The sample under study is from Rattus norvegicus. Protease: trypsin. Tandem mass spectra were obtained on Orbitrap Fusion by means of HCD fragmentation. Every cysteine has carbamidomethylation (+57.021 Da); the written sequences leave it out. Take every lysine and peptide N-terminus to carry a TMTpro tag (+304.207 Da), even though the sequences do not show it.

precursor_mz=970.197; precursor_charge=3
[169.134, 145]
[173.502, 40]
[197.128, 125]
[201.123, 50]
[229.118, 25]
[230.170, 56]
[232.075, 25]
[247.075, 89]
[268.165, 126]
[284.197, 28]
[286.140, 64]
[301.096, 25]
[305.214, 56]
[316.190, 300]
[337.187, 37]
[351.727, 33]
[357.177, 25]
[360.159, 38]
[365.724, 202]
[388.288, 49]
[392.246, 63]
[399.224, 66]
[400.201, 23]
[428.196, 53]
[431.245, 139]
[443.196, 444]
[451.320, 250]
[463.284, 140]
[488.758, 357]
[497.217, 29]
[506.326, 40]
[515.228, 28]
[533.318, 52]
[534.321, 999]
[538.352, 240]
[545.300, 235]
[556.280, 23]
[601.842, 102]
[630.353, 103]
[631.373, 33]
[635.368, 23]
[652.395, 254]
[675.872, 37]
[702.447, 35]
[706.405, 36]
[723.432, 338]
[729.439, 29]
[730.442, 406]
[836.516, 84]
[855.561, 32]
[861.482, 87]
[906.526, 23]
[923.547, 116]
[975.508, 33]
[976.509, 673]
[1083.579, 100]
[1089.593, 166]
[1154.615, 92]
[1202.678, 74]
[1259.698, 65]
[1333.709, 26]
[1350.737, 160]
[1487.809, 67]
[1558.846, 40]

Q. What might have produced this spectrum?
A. {"SAAPVMDLLGLDAPVACSIANSK": "99%"}

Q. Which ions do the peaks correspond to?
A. 451.320 (y1); 538.352 (y2); 652.395 (y3); 723.432 (y4); 836.516 (y5); 923.547 (y6); 1083.579 (y7); 1154.615 (y8); 1350.737 (y10); 675.872 (y10++); 392.246 (b1); 463.284 (b2); 534.321 (b3); 631.373 (b4); 730.442 (b5); 861.482 (b6); 976.509 (b7); 1089.593 (b8); 1202.678 (b9); 1259.698 (b10); 1487.809 (b12); 1558.846 (b13); 635.368 (y3-NH3); 706.405 (y4-NH3); 906.526 (y6-NH3); 1333.709 (y10-NH3); 506.326 (a3); 702.447 (a5); 169.134 (int(PV-CO)); 197.128 (int(PV)); 201.123 (int(SI)); 229.118 (int(DL)); 232.075 (int(AC)); 247.075 (int(MD)); 268.165 (int(APV)); 284.197 (int(LLG)); 286.140 (int(GLD)); 357.177 (int(GLDA)); 360.159 (int(MDL)); 399.224 (int(DLLG)); 428.196 (int(PVAC)); 443.196 (int(PVMD)); 515.228 (int(PVACS)); 556.280 (int(PVMDL)); 305.214 (tag ion)

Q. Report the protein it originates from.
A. Small ArfGAP2 (Smap2, A0A8J8XM71), residues 191 to 213.

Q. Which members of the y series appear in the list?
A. y1, y2, y3, y4, y5, y6, y7, y8 and y10.